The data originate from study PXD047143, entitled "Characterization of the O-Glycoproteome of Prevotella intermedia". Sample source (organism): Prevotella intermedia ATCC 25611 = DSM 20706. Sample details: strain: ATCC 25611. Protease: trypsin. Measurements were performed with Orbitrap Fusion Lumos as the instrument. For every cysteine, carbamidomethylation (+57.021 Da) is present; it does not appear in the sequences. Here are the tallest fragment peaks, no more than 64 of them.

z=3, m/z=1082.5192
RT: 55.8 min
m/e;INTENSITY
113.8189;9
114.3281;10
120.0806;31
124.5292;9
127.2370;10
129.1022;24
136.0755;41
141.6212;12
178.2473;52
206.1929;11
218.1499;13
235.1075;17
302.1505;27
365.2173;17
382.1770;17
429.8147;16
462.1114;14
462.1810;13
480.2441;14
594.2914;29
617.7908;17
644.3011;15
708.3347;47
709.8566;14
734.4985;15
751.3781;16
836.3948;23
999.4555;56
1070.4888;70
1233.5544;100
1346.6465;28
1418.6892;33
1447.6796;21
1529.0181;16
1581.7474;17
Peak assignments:
y(2)+ +AK 218.1499
y(3)+ +F 365.2173
y(4)+ +D 480.2441
y(5)+ +N 594.2914
y(6)+ +N 708.3347
y(7)+ +Q 836.3948
y(8)+ +Y 999.4555
y(9)+ +A 1070.4888
y(12)+ +TIY 1447.6796
b(10)+ 1233.5544
b(11)+ +I 1346.6465
y(1)-H2O+ 129.1022
internal AY 235.1075
internal AYF 382.1770
immonium F 120.0806
immonium Y 136.0755
Best hit: FKEQDQNLTEIAYFATIYAYQNNDFAK - fairly high, 90%
Mods: none
Elemental formula: C149H213N35O47
Observed mass: 3244.536 Da
Order taken from the database: F1-E10, A12-A15, T16-Y18, A26-K27